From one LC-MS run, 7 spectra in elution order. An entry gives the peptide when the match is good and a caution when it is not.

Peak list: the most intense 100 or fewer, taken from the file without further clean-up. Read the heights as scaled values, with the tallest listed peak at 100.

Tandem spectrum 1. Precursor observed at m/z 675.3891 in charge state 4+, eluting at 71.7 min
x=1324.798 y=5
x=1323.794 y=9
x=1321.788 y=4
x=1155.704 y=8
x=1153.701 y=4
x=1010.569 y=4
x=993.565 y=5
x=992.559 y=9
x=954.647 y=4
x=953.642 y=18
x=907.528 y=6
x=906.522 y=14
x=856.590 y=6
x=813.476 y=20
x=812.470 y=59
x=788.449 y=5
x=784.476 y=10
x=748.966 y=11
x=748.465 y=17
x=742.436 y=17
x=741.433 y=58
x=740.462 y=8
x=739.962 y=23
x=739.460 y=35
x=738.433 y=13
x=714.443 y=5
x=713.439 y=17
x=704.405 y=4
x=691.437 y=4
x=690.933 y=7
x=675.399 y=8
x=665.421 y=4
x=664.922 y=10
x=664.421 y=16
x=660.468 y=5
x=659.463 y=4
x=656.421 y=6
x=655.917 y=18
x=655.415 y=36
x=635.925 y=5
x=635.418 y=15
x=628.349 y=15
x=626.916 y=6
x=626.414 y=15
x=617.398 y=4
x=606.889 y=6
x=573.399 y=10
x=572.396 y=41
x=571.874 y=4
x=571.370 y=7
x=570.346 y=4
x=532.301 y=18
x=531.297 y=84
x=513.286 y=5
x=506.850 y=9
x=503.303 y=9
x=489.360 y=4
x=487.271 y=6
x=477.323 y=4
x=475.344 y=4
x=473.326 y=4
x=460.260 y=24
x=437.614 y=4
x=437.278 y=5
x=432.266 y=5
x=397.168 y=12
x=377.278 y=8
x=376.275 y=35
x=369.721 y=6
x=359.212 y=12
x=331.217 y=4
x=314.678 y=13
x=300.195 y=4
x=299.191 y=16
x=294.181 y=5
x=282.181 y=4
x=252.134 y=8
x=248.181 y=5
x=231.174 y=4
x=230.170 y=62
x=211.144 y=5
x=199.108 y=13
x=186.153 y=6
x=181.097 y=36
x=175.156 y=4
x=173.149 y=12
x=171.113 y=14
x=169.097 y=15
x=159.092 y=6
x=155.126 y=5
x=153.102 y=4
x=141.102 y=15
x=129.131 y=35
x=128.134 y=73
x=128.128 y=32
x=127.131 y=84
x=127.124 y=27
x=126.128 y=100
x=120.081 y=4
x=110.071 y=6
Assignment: [TMT6plex]-ETAPLAPTIPAPAEK[TMT6plex]T[Phospho]PVK[TMT6plex]
Probability: 99%
Mods: a TMT 6/10/11-plex tag on the N-terminus, a TMT 6/10/11-plex tag on K15, phosphorylation on T16 and a TMT 6/10/11-plex tag on K19 | Molecular formula: C112[13C]12H208N24[15N]3O36P | Calculated mass: 2697.5327 Da | Protein match: Histone H1.3 (H1-3, P16402) | Position in protein: 3-21 | Cleavage: one end was not made by the enzyme
Fragment ions: 126.13 reporter, 127.12 reporter, 127.13 reporter, 128.13 reporter, 128.13 reporter, 129.13 reporter, 141.10 int AP-CO, 169.10 int AP, 171.11 int PT-CO, 181.10 int PT-H2O, 199.11 int PT, 211.14 int PL, 230.17 intact tag, 231.17 intact tag 13C, 282.18 int APL, 331.22 a1+, 359.21 b1+, 376.28 y1+, 377.28 y1+ 13C, 432.27 a2+, 460.26 b2+, 475.34 y2+, 503.30 a3+, 506.85 y5-H3PO4++, 513.29 b3-H2O+, 531.30 b3+, 532.30 b3+ 13C, 571.37 y6-H3PO4++, 571.87 y6-H3PO4++ 13C, 572.40 y3+, 573.40 y3+ 13C, 606.89 y7-H3PO4++, 628.35 b4+, 655.42 y8-H3PO4++, 655.92 y8-H3PO4++ 13C, 656.42 y8-H3PO4++ 13C2, 690.93 y9-H3PO4++, 691.44 y9-H3PO4++ 13C, 704.41 y8++, 713.44 a5+, 714.44 a5+ 13C, 739.46 y10-H3PO4++, 739.96 y10-H3PO4++ 13C, 740.46 y10-H3PO4++ 13C2, 741.43 b5+, 742.44 b5+ 13C, 784.48 a6+, 788.45 y10++, 812.47 b6+, 813.48 b6+ 13C, 992.56 b8-H2O+, 993.57 b8-H2O+ 13C, 1010.57 b8+

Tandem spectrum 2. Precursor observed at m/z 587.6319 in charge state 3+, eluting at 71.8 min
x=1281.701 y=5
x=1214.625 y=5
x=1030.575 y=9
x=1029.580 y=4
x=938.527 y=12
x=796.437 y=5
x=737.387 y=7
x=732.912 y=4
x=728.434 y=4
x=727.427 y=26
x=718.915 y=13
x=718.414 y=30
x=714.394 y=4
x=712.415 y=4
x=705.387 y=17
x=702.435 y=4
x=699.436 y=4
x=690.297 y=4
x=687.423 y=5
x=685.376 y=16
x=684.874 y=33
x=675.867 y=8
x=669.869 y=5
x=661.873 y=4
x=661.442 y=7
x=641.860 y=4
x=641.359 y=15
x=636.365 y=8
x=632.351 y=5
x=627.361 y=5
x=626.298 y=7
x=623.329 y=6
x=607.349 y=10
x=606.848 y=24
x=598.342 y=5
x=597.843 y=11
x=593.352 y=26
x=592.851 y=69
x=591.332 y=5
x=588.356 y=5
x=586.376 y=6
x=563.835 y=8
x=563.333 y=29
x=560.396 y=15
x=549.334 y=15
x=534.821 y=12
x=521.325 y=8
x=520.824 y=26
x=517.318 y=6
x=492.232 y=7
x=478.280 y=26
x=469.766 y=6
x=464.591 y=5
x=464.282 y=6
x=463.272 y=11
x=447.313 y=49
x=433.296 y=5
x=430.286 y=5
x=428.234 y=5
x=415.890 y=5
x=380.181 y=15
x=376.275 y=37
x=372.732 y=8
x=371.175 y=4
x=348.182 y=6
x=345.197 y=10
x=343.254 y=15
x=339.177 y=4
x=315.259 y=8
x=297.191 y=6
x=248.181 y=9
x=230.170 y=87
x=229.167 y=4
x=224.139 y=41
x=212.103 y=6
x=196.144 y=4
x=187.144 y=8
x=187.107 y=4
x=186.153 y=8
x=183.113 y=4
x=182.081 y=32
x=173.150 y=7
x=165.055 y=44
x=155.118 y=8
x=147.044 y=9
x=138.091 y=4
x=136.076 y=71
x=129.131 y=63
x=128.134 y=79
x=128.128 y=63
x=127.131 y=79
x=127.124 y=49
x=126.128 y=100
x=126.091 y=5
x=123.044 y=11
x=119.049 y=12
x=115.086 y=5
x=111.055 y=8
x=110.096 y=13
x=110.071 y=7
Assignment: [TMT6plex]-LSSARPGGLGSS[Phospho]SLY
Probability: 55%
Also possible: [TMT6plex]-LSSARPGGLGS[Phospho]SSLY (prob. 40%); [TMT6plex]-LSSARPGGLGSSS[Phospho]LY (prob. 5%)
Protein match: Keratin, type II cytoskeletal 7 (KRT7, P08729) | Position in protein: 26-40
Fragment ions for the leading candidate: 126.13 reporter, 127.12 reporter, 127.13 reporter, 128.13 reporter, 128.13 reporter, 129.13 reporter, 136.08 imm(Y), 182.08 y1+, 212.10 int PGG, 230.17 intact tag, 315.26 a1+, 343.25 b1+, 372.73 b5++, 430.29 b2+, 469.77 b8-NH3++, 478.28 b8++, 517.32 b3+, 534.82 b9++, 563.33 b10++, 563.84 b10++ 13C, 597.84 b11-H2O++, 598.34 b11-H2O++ 13C, 606.85 b11++, 607.35 b11++ 13C, 641.36 b12-H3PO4++, 641.86 b12-H3PO4++ 13C, 684.87 b13-H3PO4++, 685.38 b13-H3PO4++ 13C, 727.43 b5-NH3+, 728.43 b5-NH3+ 13C, 938.53 b8-NH3+, 1281.70 b12-H3PO4+

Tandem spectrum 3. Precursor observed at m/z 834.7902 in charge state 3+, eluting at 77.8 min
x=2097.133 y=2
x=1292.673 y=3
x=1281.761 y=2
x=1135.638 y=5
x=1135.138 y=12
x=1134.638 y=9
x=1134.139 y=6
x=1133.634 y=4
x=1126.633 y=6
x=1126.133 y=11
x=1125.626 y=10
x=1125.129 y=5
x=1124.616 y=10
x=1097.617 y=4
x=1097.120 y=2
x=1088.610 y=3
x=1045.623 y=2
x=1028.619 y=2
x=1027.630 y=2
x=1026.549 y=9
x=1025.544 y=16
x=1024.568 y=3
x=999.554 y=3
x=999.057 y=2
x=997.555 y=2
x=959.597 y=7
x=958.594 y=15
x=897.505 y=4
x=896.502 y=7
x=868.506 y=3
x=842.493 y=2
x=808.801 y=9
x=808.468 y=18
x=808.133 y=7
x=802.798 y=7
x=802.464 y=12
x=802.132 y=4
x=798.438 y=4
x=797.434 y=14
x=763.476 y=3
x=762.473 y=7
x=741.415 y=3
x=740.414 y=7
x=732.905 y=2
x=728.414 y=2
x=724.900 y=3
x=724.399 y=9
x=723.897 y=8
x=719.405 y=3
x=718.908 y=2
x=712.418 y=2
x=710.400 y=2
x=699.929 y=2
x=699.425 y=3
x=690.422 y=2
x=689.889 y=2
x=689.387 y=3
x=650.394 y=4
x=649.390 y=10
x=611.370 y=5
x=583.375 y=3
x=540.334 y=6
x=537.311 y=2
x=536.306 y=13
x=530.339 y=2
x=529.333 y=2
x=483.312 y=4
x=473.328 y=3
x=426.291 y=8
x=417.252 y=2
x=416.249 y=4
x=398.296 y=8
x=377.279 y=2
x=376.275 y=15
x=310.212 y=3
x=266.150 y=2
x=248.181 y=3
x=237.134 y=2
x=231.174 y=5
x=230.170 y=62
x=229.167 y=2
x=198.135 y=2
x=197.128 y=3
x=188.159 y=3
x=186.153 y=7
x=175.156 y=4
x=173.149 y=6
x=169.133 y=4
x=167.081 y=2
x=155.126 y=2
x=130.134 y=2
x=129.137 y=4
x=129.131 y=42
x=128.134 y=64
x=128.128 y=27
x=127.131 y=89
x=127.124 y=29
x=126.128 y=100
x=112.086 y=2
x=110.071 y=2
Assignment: [TMT6plex]-PVGGAEGVEVPRS[Phospho]PVLLC[Carbamidomethyl]K[TMT6plex]
Probability: 99%
Mods: a TMT 6/10/11-plex tag on the N-terminus, phosphorylation on S13, carbamidomethylation on C18 and a TMT 6/10/11-plex tag on K19 | Molecular formula: C102[13C]8H187N26[15N]2O33PS | Calculated mass: 2501.3483 Da | Protein match: Actin filament-associated protein 1-like 1 (AFAP1L1, Q8TED9) | Position in protein: 317-335
Fragment ions: 112.09 imm(R-NH3), 126.13 reporter, 127.12 reporter, 127.13 reporter, 128.13 reporter, 128.13 reporter, 129.13 reporter, 129.14 reporter, 130.13 reporter, 230.17 intact tag, 231.17 intact tag 13C, 310.21 int PVL, 376.28 y1+, 377.28 y1+ 13C, 398.30 a2+, 426.29 b2+, 483.31 b3+, 536.31 y2+, 537.31 y2+ 13C, 540.33 b4+, 583.38 a5+, 611.37 b5+, 649.39 y3+, 650.39 y3+ 13C, 689.39 b12++, 689.89 b12++ 13C, 690.42 y10-H3PO4++, 712.42 a6+, 723.90 b13-H3PO4++, 724.40 b13-H3PO4++ 13C, 724.90 b13-H3PO4++ 13C2, 740.41 b6+, 741.42 b6+ 13C, 762.47 y4+, 763.48 y4+ 13C, 797.43 b7+, 798.44 b7+ 13C, 802.13 precursor-H3PO4+++, 868.51 a8+, 896.50 b8+, 897.51 b8+ 13C, 958.59 y6+, 959.60 y6+ 13C, 997.56 a9+, 1025.54 b9+, 1026.55 b9+ 13C, 1124.62 b10+, 1125.63 b10+ 13C, 1126.63 b10+ 13C2

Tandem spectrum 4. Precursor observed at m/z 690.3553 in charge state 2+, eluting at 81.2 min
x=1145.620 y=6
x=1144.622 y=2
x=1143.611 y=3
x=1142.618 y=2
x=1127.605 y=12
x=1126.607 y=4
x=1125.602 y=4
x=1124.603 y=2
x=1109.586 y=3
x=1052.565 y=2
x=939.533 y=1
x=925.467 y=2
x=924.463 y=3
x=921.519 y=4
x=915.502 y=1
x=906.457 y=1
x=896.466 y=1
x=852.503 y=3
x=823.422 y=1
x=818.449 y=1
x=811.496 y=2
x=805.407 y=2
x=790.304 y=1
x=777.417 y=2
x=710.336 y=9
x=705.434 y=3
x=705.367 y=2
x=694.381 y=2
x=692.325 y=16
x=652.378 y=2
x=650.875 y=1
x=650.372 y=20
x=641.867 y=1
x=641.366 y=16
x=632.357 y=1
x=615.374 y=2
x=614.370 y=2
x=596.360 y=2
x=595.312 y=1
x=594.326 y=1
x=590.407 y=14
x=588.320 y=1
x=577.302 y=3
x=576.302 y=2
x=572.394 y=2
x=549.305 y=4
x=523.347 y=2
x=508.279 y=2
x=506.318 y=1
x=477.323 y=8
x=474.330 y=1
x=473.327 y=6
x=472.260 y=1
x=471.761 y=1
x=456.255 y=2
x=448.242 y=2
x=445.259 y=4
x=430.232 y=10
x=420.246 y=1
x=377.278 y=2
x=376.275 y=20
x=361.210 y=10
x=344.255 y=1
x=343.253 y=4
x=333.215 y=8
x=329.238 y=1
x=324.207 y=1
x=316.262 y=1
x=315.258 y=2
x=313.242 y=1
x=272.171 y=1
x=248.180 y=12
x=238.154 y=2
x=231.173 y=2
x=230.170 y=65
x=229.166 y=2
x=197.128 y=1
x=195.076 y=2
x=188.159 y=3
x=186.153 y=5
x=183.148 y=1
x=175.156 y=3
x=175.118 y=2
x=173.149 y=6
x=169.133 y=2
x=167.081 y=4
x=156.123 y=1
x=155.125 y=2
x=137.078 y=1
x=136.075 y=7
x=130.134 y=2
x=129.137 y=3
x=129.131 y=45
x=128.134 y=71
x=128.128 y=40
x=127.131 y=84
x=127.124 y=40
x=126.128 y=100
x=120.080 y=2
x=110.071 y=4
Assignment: [TMT6plex]-MS[Phospho]FDLTK[TMT6plex]
Probability: 99%
Mods: a TMT 6/10/11-plex tag on the N-terminus, phosphorylation on S2 and a TMT 6/10/11-plex tag on K7 | Molecular formula: C53[13C]8H101N10[15N]2O19PS | Calculated mass: 1378.6973 Da | Protein match: Kinase D-interacting substrate of 220 kDa (KIDINS220, Q9ULH0) | Position in protein: 917-923 | Cleavage: one end was not made by the enzyme
Fragment ions: 120.08 imm(F), 126.13 reporter, 127.12 reporter, 127.13 reporter, 128.13 reporter, 128.13 reporter, 129.13 reporter, 129.14 reporter, 130.13 reporter, 230.17 intact tag, 231.17 intact tag 13C, 333.22 a1+, 361.21 b1+, 376.28 y1+, 377.28 y1+ 13C, 430.23 b2-H3PO4+, 477.32 y2+, 572.39 y3-H2O+, 577.30 b3-H3PO4+, 590.41 y3+, 641.37 precursor-H3PO4++, 641.87 precursor-H3PO4++ 13C, 692.33 b4-H3PO4+, 705.43 y4+, 790.30 b4+, 805.41 b5-H3PO4+, 852.50 y5+, 906.46 b6-H3PO4+, 921.52 y6-H3PO4+

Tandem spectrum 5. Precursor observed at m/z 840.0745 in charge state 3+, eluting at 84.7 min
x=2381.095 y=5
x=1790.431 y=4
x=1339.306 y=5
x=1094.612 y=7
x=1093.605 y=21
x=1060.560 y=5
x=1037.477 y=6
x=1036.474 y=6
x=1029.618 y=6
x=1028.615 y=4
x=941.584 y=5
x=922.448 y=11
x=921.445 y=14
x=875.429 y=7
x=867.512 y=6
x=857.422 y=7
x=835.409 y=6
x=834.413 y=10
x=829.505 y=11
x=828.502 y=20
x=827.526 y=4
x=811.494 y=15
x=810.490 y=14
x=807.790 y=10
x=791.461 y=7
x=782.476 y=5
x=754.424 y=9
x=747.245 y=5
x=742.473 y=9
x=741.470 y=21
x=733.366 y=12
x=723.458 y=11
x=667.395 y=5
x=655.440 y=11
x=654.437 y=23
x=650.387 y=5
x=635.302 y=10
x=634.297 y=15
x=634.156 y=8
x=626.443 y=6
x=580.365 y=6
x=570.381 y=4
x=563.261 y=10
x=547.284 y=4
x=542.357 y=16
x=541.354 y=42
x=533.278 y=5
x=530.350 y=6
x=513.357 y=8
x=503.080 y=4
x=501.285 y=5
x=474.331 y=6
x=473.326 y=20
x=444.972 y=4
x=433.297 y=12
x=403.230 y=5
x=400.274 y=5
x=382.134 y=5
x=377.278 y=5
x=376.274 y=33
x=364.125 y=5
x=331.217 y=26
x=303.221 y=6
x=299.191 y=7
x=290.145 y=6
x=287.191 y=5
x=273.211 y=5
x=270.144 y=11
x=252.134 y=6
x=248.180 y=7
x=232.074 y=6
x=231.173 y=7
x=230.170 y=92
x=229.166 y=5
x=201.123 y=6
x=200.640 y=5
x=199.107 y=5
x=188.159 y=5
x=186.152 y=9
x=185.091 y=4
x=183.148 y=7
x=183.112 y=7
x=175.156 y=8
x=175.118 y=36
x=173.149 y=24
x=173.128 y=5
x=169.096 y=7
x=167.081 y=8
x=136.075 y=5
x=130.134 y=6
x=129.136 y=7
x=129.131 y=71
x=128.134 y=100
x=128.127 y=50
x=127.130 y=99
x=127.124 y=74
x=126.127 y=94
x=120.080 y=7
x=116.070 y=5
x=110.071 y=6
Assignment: [TMT6plex]-TPLLSSLSAT[Phospho]SNN[Deamidated]STVAC[Carbamidomethyl]IDR selected as M+1
Probability: 85%
Mods: a TMT 6/10/11-plex tag on the N-terminus, phosphorylation on T10, deamidation on N13 and carbamidomethylation on C18 | Molecular formula: C98[13C]4H175N27[15N]O41PS | Calculated mass: 2516.2032 Da | Protein match: Epidermal growth factor receptor (EGFR, P00533) | Position in protein: 1032-1052
Fragment ions: 126.13 reporter, 127.12 reporter, 127.13 reporter, 128.13 reporter, 128.13 reporter, 129.13 reporter, 129.14 reporter, 130.13 reporter, 175.12 y1+, 230.17 intact tag, 231.17 intact tag 13C, 290.15 y2+, 303.22 a1+, 331.22 b1+, 400.27 a2+, 403.23 y3+, 513.36 a3+, 541.35 b3+, 542.36 b3+ 13C, 563.26 y4+, 626.44 a4+, 634.30 y5+, 635.30 y5+ 13C, 654.44 b4+, 655.44 b4+ 13C, 723.46 b5-H2O+, 733.37 y6+, 741.47 b5+, 742.47 b5+ 13C, 810.49 b6-H2O+, 811.49 b6-H2O+ 13C, 828.50 b6+, 829.51 b6+ 13C, 834.41 y7+, 921.45 y8+, 922.45 y8+ 13C, 941.58 b7+, 1028.62 b8+, 1029.62 b8+ 13C, 1036.47 y9+, 1037.48 y9+ 13C

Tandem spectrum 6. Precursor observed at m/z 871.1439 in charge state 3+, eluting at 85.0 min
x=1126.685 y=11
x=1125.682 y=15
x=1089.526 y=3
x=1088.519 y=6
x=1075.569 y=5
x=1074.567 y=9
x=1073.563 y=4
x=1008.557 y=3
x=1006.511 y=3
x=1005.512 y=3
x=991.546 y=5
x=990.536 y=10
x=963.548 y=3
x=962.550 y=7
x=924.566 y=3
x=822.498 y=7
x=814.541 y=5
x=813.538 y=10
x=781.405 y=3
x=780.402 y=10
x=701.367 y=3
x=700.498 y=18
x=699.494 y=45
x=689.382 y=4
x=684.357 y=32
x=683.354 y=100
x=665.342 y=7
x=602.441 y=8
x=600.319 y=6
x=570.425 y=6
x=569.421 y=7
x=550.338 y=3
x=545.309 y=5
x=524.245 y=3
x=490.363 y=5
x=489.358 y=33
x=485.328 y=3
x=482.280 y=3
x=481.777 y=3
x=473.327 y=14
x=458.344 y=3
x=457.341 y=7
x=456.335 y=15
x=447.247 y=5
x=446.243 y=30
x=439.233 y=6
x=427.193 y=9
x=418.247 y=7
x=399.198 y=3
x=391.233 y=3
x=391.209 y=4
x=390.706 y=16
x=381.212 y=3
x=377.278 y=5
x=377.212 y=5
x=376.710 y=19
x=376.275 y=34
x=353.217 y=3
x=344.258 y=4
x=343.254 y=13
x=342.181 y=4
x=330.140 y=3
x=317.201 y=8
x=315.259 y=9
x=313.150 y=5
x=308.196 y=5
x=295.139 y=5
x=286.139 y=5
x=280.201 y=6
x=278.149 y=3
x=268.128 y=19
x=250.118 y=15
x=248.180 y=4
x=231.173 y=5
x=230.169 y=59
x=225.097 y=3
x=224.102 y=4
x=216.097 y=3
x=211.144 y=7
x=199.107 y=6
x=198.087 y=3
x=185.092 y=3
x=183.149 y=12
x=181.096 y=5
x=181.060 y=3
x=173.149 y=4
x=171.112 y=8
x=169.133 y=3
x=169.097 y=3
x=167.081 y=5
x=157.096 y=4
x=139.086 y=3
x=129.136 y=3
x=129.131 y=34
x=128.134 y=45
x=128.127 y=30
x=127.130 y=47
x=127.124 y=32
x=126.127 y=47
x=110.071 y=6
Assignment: [TMT6plex]-SEPGT[Phospho]PPLPTSLPSQNPILK[TMT6plex]
Probability: 99%
Mods: a TMT 6/10/11-plex tag on the N-terminus, phosphorylation on T5 and a TMT 6/10/11-plex tag on K20 | Molecular formula: C109[13C]8H194N25[15N]2O37P | Calculated mass: 2610.4076 Da | Protein match: Serrate RNA effector molecule homolog (SRRT, Q9BXP5) | Position in protein: 540-559 | Cleavage: one end was not made by the enzyme
Fragment ions: 126.13 reporter, 127.12 reporter, 127.13 reporter, 128.13 reporter, 128.13 reporter, 129.13 reporter, 129.14 reporter, 157.10 int PS-CO, 167.08 int PS-H2O, 171.11 int PT-CO, 181.10 int PT-H2O, 183.15 int PL-CO, 185.09 int PS, 198.09 int SQ-H2O, 199.11 int PT, 211.14 int PL, 216.10 int SQ, 230.17 intact tag, 231.17 intact tag 13C, 268.13 int PTS-H2O, 286.14 int PTS, 295.14 int PSQ-H2O, 308.20 int PPL, 313.15 int PSQ, 317.20 b1+, 330.14 int SQN, 376.28 y1+, 377.28 y1+ 13C, 418.25 a2+, 427.19 int PSQN, 446.24 b2+, 447.25 b2+ 13C, 489.36 y2+, 490.36 y2+ 13C, 524.25 int PSQNP, 600.32 b4+, 602.44 y3+, 683.35 b5-H3PO4+, 684.36 b5-H3PO4+ 13C, 699.49 y4+, 700.50 y4+ 13C, 780.40 b6-H3PO4+, 781.41 b6-H3PO4+ 13C, 813.54 y5+, 814.54 y5+ 13C, 924.57 y6-NH3+, 990.54 b8-H3PO4+, 991.55 b8-H3PO4+ 13C, 1088.52 b8+, 1089.53 b8+ 13C, 1125.68 y8+, 1126.69 y8+ 13C

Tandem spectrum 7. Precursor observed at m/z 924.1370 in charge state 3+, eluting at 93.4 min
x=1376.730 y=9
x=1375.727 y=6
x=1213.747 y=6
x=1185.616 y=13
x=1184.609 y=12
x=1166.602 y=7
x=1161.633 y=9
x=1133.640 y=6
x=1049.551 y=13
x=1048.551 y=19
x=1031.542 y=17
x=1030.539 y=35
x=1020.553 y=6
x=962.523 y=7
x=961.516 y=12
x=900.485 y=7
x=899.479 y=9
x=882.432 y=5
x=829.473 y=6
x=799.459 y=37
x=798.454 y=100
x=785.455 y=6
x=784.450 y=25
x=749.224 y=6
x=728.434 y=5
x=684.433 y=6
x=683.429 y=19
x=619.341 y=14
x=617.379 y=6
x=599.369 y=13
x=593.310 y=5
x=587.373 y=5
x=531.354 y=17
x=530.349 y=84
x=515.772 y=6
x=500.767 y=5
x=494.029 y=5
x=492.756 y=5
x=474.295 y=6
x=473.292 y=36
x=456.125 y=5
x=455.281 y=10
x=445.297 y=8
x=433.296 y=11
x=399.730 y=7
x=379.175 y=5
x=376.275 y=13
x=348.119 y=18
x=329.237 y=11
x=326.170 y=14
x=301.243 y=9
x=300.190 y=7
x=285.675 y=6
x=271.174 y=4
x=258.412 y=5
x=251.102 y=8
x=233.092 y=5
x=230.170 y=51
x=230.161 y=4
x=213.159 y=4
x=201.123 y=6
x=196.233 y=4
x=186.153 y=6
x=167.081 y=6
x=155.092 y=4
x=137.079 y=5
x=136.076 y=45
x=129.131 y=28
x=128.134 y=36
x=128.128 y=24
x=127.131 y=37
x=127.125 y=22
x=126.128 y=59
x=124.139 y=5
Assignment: [TMT6plex]-VGSPLDYSLVDLPSTNGQS[Phospho]PGK[TMT6plex] selected as M+1
Probability: 85%
Also possible: [TMT6plex]-VGSPLDYSLVDLPS[Phospho]TN[Deamidated]GQSPGK[TMT6plex] (prob. 10%)
Mods: a TMT 6/10/11-plex tag on the N-terminus, phosphorylation on S19 and a TMT 6/10/11-plex tag on K22 | Molecular formula: C113[13C]8H196N27[15N]2O42P | Calculated mass: 2768.4039 Da | Protein match: Remodeling and spacing factor 1 (RSF1, Q96T23) | Position in protein: 1357-1378
Fragment ions for the leading candidate: 126.13 reporter, 127.13 reporter, 127.13 reporter, 128.13 reporter, 128.13 reporter, 129.13 reporter, 136.08 imm(Y), 137.08 imm(Y) 13C, 201.12 int SL, 213.16 int LV, 230.17 intact tag, 233.09 int YS-H2O, 251.10 int YS, 300.19 y4-H3PO4++, 301.24 a1+, 326.17 int PLD, 329.24 b1+, 376.28 y1+, 433.30 y2+, 445.30 a3+, 455.28 b3-H2O+, 473.29 b3+, 474.30 b3+ 13C, 530.35 y3+, 531.35 y3+ 13C, 599.37 y4-H3PO4+, 683.43 b5+, 684.43 b5+ 13C, 784.45 y6-H3PO4+, 785.46 y6-H3PO4+ 13C, 798.45 b6+, 799.46 b6+ 13C, 882.43 y6+, 961.52 b7+, 962.52 b7+ 13C, 1020.55 a8+, 1030.54 b8-H2O+, 1031.54 b8-H2O+ 13C, 1048.55 b8+, 1049.55 b8+ 13C, 1133.64 a9+, 1161.63 b9+, 1375.73 b11+, 1376.73 b11+ 13C

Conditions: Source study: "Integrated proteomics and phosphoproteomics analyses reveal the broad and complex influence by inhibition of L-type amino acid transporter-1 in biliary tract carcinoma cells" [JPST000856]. The sample derives from Homo sapiens. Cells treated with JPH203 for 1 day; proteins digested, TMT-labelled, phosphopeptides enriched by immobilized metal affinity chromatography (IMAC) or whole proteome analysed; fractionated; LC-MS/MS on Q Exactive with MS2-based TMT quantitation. Sample details: strain: HuCCT1; material: biliary tract cancer cells; extract: IMAC phosphopeptide enrichment. Proteins were digested with trypsin. The mass spectrometer used for acquisition was Q Exactive.